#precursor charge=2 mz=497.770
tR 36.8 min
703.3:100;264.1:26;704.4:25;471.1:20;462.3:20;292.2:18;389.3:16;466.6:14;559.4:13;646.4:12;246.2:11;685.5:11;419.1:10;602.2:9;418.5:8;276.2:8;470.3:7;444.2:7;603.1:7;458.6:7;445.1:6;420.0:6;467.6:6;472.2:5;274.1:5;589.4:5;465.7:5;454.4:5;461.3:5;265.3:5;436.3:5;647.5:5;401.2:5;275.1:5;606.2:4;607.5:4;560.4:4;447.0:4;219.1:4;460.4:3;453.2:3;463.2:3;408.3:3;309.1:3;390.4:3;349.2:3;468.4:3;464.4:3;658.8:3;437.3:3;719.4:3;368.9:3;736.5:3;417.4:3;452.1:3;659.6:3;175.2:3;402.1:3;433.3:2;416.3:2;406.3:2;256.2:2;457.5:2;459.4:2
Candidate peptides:
- [Carbamidomethyl]-SFGSAVLTR (50%)
Observed mass: 993.525 Da
Fragment ions:
703.3:100 = y(7);264.1:26 = a(2);704.4:25 = y(7) isotope;471.1:20 = none;462.3:20 = none;292.2:18 = b(2);389.3:16 = y(3);466.6:14 = none;559.4:13 = y(5);646.4:12 = y(6);246.2:11 = none;685.5:11 = none;419.1:10 = none;602.2:9 = none;418.5:8 = none;276.2:8 = y(2);470.3:7 = none;444.2:7 = none;603.1:7 = none;458.6:7 = none;445.1:6 = none;420.0:6 = none;467.6:6 = none;472.2:5 = none;274.1:5 = b(2)-H2O;589.4:5 = none;465.7:5 = none;454.4:5 = none;461.3:5 = none;265.3:5 = none;436.3:5 = b(4);647.5:5 = y(6) isotope;401.2:5 = none;275.1:5 = none;606.2:4 = none;607.5:4 = none;560.4:4 = y(5) isotope;447.0:4 = none;219.1:4 = none;460.4:3 = none;453.2:3 = none;463.2:3 = none;408.3:3 = none;309.1:3 = none;390.4:3 = y(3) isotope;349.2:3 = b(3);468.4:3 = none;464.4:3 = none;658.8:3 = none;437.3:3 = none;719.4:3 = b(7);368.9:3 = none;736.5:3 = none;417.4:3 = none;452.1:3 = none;659.6:3 = none;175.2:3 = y(1);402.1:3 = none;433.3:2 = none;416.3:2 = none;406.3:2 = none;256.2:2 = none;457.5:2 = none;459.4:2 = none

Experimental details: Organism: Mus musculus. Sample details: material: heart ventricle lysate; treatment: no antibody (beads only). Cleavage enzyme: trypsin. Setup: LTQ Orbitrap Discovery, CID. Low-resolution MS/MS; allow 0.5 m/z on fragment masses.